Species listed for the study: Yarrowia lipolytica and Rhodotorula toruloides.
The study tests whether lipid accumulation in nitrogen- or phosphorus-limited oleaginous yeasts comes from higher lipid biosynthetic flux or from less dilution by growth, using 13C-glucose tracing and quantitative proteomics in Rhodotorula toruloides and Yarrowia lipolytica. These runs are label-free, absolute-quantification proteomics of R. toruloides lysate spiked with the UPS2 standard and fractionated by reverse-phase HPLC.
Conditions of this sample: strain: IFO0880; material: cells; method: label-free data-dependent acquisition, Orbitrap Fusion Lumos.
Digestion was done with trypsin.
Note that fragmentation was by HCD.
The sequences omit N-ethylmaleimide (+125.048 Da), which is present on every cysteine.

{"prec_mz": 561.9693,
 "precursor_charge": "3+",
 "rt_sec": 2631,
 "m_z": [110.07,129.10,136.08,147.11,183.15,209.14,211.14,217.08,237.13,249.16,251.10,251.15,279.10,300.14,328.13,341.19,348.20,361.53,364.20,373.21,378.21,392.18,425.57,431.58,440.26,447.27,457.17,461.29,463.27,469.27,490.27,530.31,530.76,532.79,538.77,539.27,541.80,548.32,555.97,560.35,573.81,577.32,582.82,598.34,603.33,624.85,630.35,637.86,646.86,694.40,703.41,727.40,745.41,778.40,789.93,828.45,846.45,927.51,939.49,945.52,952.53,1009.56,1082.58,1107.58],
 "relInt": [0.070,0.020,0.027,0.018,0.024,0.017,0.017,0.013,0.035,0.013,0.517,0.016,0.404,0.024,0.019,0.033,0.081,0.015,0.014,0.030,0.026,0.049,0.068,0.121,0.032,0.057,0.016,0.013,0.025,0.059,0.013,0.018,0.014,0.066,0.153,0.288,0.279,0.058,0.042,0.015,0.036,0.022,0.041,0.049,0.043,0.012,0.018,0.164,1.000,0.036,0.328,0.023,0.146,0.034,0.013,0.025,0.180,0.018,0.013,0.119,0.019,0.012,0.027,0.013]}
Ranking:
1) DYIPLHVTPAHVGHK: 99%
Formula: C78H118N22O20; Bonds covered: 11 of 14
Fragment annotation: 147.11 (y1), 341.19 (y3), 440.26 (y4), 577.32 (y5), 745.41 (y7), 373.21 (y7++), 846.45 (y8), 945.52 (y9), 1082.58 (y10), 541.80 (y10++), 598.34 (y11++), 646.86 (y12++), 431.58 (y12+++), 703.41 (y13++), 469.27 (y13+++), 279.10 (b2), 392.18 (b3), 939.49 (b8), 1107.58 (b10), 129.10 (y1-H2O), 828.45 (y8-H2O), 927.51 (y9-H2O), 532.79 (y10-H2O++), 637.86 (y12-H2O++), 694.40 (y13-H2O++), 251.10 (a2), 555.97 (prec-H2O+++), 183.15 (internal IP-CO), 209.14 (internal HV-CO), 211.14 (internal IP), 237.13 (internal HV), 251.15 (internal LH), 348.20 (internal PLH), 447.27 (internal PLHV), 461.29 (internal IPLH), 548.32 (internal PLHVT), 110.07 (immonium H), 136.08 (immonium Y)